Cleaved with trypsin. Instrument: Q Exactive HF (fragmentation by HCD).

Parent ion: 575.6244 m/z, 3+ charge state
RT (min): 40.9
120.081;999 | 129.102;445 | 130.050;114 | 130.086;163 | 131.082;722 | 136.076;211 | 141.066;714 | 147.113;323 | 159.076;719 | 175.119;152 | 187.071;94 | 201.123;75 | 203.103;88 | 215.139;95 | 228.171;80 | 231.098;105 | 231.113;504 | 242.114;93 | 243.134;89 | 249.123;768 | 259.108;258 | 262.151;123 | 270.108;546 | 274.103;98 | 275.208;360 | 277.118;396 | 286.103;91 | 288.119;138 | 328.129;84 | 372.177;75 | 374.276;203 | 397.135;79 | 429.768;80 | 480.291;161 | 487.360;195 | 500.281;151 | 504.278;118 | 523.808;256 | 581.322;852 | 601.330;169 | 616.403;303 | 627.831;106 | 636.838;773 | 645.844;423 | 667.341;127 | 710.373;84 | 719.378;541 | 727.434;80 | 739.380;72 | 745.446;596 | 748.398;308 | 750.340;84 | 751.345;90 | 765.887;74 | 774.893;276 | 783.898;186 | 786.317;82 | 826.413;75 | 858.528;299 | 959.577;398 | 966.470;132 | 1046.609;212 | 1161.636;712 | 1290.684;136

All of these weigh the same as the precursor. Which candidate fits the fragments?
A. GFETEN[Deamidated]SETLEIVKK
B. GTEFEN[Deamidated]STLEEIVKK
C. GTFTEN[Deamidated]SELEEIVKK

B, namely GTEFEN[Deamidated]STLEEIVKK.

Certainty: 0.99
Identified fragments:
| m/z | ion |
|---|---|
| 147.113 | y1+ |
| 275.208 | y2+ |
| 374.276 | y3+ |
| 487.360 | y4+ |
| 616.403 | y5+ |
| 745.446 | y6+ |
| 858.528 | y7+ |
| 429.768 | y7++ |
| 959.577 | y8+ |
| 480.291 | y8++ |
| 1046.609 | y9+ |
| 523.808 | y9++ |
| 1161.636 | y10+ |
| 581.322 | y10++ |
| 1290.684 | y11+ |
| 645.844 | y11++ |
| 719.378 | y12++ |
| 783.898 | y13++ |
| 159.076 | b2+ |
| 288.119 | b3+ |
| 129.102 | y1-H2O+ |
| 130.086 | y1-NH3+ |
| 727.434 | y6-H2O+ |
| 636.838 | y11-H2O++ |
| 710.373 | y12-H2O++ |
| 774.893 | y13-H2O++ |
| 141.066 | b2-H2O+ |
| 270.108 | b3-H2O+ |
| 131.082 | a2+ |
| 203.103 | TE-CO internal |
| 215.139 | TL internal |
| 228.171 | VK internal |
| 231.098 | TE internal |
| 243.134 | LE internal |
| 249.123 | EF-CO internal |
| 259.108 | EF-H2O internal |
| 277.118 | EF internal |
| 372.177 | LEE internal |
| 120.081 | imm F |